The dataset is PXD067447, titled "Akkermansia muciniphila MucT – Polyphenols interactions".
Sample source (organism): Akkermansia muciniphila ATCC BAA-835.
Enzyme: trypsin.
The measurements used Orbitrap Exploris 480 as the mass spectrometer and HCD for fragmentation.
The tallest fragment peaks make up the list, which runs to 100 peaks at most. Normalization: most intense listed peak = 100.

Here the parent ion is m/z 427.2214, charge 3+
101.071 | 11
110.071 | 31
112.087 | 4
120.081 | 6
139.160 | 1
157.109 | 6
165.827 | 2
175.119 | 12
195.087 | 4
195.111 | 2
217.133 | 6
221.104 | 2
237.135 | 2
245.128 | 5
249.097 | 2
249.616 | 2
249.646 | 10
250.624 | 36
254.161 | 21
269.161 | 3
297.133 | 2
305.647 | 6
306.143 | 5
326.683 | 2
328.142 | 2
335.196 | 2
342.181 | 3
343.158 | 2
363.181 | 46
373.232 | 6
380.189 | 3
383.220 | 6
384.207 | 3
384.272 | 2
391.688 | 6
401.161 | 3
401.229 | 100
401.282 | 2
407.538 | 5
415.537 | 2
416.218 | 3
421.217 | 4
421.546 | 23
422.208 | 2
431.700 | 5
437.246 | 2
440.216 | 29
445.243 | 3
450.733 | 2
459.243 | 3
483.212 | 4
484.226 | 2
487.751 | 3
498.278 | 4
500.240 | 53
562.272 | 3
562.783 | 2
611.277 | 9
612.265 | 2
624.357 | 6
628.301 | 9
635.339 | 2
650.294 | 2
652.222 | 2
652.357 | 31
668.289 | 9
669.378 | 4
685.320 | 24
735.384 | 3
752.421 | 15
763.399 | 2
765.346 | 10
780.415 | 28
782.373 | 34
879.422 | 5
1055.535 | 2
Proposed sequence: RPFPPGQHGMR [99%]
Mods: none
Calculated mass: 1278.6404 Da
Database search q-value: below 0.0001
Protein match: Small ribosomal subunit protein uS4 (rpsD, B2UNG3)
Precursor neutral mass: 1278.642 Da
Order not shown by the fragments: none
Identified fragments:
101.071	Q immonium
110.071	H immonium
112.087	R-NH3 immonium
120.081	F immonium
157.109	y(1)-H2O
175.119	y(1)
195.087	int(HG)
195.111	int(PP)
217.133	int(PF-CO)
237.135	b(2)-NH3
245.128	int(PF)
249.646	b(4) 2+
250.624	y(4) 2+
254.161	b(2)
306.143	y(5)-NH3 2+
326.683	b(6) 2+
342.181	int(PFP)
363.181	y(3)
373.232	a(3)
383.220	b(3)-H2O
384.207	b(3)-NH3
391.688	y(7) 2+
401.229	b(3)
421.217	parent-H2O 3+
421.546	parent-NH3 3+
431.700	y(8)-NH3 2+
440.216	y(8) 2+
459.243	b(8) 2+
483.212	y(4)-NH3
487.751	b(9) 2+
498.278	b(4)
500.240	y(4)
562.272	y(10) 2+
611.277	y(5)-NH3
624.357	a(6)
628.301	y(5)
652.357	b(6)
668.289	y(6)-NH3
685.320	y(6)
752.421	a(7)
765.346	y(7)-NH3
780.415	b(7)
782.373	y(7)
879.422	y(8)